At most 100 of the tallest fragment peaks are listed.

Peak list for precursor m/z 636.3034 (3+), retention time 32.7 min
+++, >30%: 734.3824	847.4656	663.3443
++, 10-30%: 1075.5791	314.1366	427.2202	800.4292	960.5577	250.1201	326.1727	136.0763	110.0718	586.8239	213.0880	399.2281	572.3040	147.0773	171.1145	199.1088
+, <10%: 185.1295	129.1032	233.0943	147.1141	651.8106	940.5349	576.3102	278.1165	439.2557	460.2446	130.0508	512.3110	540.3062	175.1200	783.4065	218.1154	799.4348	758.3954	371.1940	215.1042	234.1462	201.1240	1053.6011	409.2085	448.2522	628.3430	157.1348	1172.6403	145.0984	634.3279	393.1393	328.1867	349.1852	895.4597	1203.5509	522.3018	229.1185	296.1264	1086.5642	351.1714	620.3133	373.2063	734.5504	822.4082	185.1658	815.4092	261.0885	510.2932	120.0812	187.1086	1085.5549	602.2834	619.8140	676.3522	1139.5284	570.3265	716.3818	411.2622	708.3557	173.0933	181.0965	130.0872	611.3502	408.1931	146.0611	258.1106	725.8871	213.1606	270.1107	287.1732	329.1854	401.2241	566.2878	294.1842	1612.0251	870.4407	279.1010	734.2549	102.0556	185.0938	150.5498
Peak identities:
m/z 147.1141: y1 +K
m/z 351.1714: y3 +GM(ox)
m/z 634.3279: y6 +PSV
m/z 822.4082: y8 +ST
m/z 1203.5509: y11 +DEH
m/z 602.2834: y11++
m/z 651.8106: y12++ +V
m/z 708.3557: y13++ +L
m/z 815.4092: y15++ +DV
m/z 278.1165: b2 +NY
m/z 393.1393: b3 +D
m/z 129.1032: y1-H2O
m/z 130.0872: y1-NH3
m/z 287.1732: y3-CH4SO
m/z 570.3265: y6-CH4SO
m/z 619.8140: y12-CH4SO++
m/z 676.3522: y13-CH4SO++
m/z 783.4065: y15-CH4SO++
m/z 261.0885: b2-NH3
m/z 250.1201: a2
m/z 102.0556: imm E
m/z 110.0718: imm H
m/z 136.0763: imm Y
m/z 620.3133: y12-CH4SO++ iso1
Best hit: NYDVLVDEHSTPSVGM(ox)K
Confidence: 0.90
Modifications: oxidation on M16 | Calculated monoisotopic mass: 1905.8778 Da | Share of listed intensity explained: 17% | Bonds covered: 9 of 16 | Observed mass: 1905.888 Da

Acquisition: Sample origin: Saccharomyces cerevisiae. Percoll-gradient purified mitochondria from YPGlyA-grown cells, guanidine lysis, acetone precipitation, tryptic digestion; Evosep One with Orbitrap Exploris 480, DDA positive mode; searches include phosphoadenosine (HKSTY) and phosphorylation variable modifications. Sample conditions: material: mitochondria; genotype: fmp40 deletion; method: Orbitrap Exploris 480, DDA positive mode. The proteins had been digested by trypsin. MS/MS fragmentation: HCD.